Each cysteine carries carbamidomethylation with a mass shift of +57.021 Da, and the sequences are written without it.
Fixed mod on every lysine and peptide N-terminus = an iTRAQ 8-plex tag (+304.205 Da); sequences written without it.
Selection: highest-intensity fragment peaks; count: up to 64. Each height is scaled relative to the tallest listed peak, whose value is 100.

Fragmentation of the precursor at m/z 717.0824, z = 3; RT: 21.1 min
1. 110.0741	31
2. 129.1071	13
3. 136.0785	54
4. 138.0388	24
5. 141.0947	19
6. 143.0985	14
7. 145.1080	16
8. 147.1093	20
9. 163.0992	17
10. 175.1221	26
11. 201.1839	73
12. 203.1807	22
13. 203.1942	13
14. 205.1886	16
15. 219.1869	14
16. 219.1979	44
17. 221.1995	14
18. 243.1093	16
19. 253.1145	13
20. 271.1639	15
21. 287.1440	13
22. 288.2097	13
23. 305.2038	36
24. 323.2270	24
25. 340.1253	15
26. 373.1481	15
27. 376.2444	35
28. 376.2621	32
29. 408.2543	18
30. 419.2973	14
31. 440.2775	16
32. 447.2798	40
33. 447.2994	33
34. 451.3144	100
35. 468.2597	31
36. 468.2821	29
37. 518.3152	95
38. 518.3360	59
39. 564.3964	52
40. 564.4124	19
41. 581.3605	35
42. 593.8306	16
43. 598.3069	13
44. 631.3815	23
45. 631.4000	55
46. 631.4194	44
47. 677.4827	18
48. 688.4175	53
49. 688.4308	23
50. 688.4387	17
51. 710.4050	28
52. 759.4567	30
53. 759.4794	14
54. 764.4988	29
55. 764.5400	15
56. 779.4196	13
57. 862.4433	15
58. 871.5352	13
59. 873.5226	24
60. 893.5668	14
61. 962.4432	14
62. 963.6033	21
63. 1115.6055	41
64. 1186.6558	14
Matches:
1) AAAIGANNQAAQSILK (prob. 99%)
Modifications: only the fixed ones | Theoretical neutral mass: 2148.2476 Da | Precursor error: -10.3 ppm | Matched intensity: 34% | Bonds covered: 13 of 15 | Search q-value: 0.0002 | Protein match: Proteasome subunit alpha type (Ahy_B04g071125, A0A444ZK37) | Protein's organism: Arachis hypogaea
What each peak is:
m/z 376.2444: b1
m/z 419.2973: a2
m/z 447.2798: b2
m/z 451.3144: y1
m/z 518.3152: b3
m/z 564.3964: y2
m/z 631.4000: b4
m/z 677.4827: y3
m/z 688.4308: b5
m/z 759.4567: b6
m/z 764.4988: y4
m/z 873.5226: b7
m/z 963.6033: y6
m/z 1115.6055: b9
m/z 1186.6558: b10

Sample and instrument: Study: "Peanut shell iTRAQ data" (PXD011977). Derived from Arachis hypogaea. Conditions of this sample: run type: fraction series; material: shell; extract: high-pH reversed-phase peptide fraction; itraq channels: mixed treatment conditions. Enzyme used for proteolysis: trypsin. Instrument | TripleTOF 5600.